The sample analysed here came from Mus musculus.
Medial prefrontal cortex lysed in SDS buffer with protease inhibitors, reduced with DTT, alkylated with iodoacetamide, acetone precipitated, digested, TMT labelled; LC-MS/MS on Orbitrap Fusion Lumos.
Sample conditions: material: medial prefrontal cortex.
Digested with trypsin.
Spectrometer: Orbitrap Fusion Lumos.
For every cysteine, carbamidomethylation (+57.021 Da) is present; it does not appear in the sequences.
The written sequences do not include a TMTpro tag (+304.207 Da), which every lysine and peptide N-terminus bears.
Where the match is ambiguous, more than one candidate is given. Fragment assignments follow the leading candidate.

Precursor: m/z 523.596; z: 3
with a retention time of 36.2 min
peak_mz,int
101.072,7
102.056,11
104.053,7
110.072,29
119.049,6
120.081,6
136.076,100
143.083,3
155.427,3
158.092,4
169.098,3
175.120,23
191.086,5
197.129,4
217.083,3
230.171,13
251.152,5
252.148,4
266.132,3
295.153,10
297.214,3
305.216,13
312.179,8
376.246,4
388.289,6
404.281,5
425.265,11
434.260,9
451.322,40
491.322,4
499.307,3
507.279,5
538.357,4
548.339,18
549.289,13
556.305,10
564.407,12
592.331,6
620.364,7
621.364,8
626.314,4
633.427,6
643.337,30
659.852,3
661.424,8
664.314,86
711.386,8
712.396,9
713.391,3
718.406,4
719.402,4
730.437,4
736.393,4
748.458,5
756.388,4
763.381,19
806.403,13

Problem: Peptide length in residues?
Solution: It contains 10 residues.

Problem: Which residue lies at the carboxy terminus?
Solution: R = arginine.

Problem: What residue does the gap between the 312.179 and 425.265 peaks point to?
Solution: The match is leucine or isoleucine (L/I): gap 113.086, residue mass 113.084.

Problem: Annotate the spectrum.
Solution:
mz,ion
136.076,imm Y
664.314,b3
643.337,y5
110.072,imm H
175.120,y1
763.381,b4
549.289,b2
305.216,intact tag
806.403,y6
425.265,y3
102.056,imm E
295.153,y2-NH3
556.305,y4
434.260,b1
312.179,y2
104.053,imm M
251.152,LH internal
158.092,y1-NH3
626.314,y5-NH3

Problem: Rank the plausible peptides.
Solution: EDDVYSMLHR
Estimated probability: 99%
Other contenders: none

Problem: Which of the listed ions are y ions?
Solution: y1, y2, y3, y4, y5 and y6.

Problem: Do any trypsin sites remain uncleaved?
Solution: None were missed.

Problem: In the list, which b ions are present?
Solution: b1, b2, b3 and b4.